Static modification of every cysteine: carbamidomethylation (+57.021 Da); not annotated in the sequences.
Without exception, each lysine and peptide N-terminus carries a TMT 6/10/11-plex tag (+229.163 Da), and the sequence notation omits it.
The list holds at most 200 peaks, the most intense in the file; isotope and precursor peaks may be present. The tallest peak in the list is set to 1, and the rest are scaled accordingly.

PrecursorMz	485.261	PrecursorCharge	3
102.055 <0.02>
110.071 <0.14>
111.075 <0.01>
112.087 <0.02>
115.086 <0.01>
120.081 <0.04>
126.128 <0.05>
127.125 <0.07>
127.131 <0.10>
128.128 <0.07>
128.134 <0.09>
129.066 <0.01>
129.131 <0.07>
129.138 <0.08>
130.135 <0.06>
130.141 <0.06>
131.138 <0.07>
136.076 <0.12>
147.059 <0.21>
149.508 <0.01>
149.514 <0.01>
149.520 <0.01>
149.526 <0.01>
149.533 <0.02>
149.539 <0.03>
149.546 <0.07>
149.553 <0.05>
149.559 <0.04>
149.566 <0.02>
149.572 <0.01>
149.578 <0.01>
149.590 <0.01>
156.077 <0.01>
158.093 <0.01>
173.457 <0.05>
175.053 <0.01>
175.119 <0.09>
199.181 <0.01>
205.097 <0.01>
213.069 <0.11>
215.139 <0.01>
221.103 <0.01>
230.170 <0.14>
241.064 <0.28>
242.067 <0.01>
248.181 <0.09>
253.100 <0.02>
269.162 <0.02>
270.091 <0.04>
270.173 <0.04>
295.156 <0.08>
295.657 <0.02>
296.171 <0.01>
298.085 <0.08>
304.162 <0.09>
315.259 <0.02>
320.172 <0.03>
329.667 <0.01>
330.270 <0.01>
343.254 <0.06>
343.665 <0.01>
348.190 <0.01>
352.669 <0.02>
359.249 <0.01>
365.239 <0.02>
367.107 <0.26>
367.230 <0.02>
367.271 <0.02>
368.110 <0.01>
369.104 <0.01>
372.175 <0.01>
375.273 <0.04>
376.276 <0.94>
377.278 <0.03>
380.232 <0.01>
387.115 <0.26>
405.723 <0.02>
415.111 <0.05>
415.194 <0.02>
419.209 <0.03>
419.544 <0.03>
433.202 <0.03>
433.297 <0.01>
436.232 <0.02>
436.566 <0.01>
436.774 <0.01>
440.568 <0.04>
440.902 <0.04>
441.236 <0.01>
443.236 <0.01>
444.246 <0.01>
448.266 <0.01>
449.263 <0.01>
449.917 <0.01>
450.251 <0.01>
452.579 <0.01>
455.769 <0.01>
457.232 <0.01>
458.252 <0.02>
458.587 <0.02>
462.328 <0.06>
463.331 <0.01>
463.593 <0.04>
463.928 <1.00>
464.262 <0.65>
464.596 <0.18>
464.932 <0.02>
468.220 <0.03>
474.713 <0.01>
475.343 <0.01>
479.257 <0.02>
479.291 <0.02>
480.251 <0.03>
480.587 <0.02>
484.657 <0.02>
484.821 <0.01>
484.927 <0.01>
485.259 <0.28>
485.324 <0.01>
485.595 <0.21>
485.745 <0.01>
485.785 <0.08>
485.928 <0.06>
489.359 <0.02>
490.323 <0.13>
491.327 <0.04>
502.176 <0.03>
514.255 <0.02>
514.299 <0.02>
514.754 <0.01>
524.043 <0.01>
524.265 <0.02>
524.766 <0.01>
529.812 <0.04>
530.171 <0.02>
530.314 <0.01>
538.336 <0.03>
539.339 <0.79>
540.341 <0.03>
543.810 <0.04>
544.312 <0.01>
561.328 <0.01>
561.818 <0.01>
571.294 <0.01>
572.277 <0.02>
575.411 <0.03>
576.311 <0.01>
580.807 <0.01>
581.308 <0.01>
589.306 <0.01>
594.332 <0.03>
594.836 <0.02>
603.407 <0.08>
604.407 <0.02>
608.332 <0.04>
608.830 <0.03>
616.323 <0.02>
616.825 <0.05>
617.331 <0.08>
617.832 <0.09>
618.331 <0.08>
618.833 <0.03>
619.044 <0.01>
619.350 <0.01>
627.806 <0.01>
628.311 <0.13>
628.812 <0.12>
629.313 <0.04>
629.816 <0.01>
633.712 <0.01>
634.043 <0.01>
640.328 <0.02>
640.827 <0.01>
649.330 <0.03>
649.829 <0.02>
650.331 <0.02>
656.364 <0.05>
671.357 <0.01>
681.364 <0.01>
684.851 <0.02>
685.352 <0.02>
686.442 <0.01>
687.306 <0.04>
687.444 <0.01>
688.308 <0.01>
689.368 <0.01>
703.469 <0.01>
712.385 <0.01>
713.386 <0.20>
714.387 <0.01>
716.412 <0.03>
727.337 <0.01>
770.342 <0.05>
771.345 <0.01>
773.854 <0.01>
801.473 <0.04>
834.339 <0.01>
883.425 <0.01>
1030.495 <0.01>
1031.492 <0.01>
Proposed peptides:
1. LFLM[Oxidation]DREER - 90%
PTMs: oxidation on M4; Formula: C60[13C]4H105N16[15N]O19S; Theoretical neutral mass: 1452.7598 Da; Matched intensity: 40%; Bonds covered: 8 of 8; From protein: Fibrous sheath-interacting protein 2 (FSIP2, Q5CZC0); Measured neutral mass: 1452.761 Da; Order taken from the database: none
Peak annotations: 175.119 y1, 304.162 y2, 433.202 y3, 589.306 y4, 295.156 y4^2+, 352.669 y5^2+, 343.254 b1, 490.323 b2, 603.407 b3, 640.328 b8^2+, 158.093 y1-NH3, 415.194 y3-H2O, 571.294 y4-H2O, 572.277 y4-NH3, 687.306 y5-NH3, 343.665 y5-H2O^2+, 834.339 y6-NH3, 686.442 b4-CH4SO, 801.473 b5-CH4SO, 315.259 a1, 462.328 a2, 575.411 a3, 463.928 precursor-CH4SO^3+, 479.257 precursor-H2O^3+, 485.259 precursor^3+, 102.055 imm E, 112.087 imm R-NH3, 120.081 imm F, 230.170 whole tag, 126.128 tag reporter, 127.125 tag reporter, 127.131 tag reporter, 128.128 tag reporter, 128.134 tag reporter, 129.131 tag reporter, 129.138 tag reporter, 130.135 tag reporter, 130.141 tag reporter, 131.138 tag reporter, 295.657 y4^2+ M+1, 463.331 a2 M+1, 464.262 precursor-CH4SO^3+ M+1, 464.596 precursor-CH4SO^3+ M+2, 464.932 precursor-CH4SO^3+ M+3, 485.595 precursor^3+ M+1, 485.928 precursor^3+ M+2, 491.327 b2 M+1, 604.407 b3 M+1, 640.827 b8^2+ M+1, 688.308 y5-NH3 M+1

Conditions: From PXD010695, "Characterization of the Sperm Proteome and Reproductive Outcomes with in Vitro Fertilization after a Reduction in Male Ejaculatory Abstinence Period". The sample analysed here came from Homo sapiens. Sample details: material: sperm from semen; clinical group: normal. Proteins were cut into peptides with trypsin. Instrument: Orbitrap Fusion, HCD.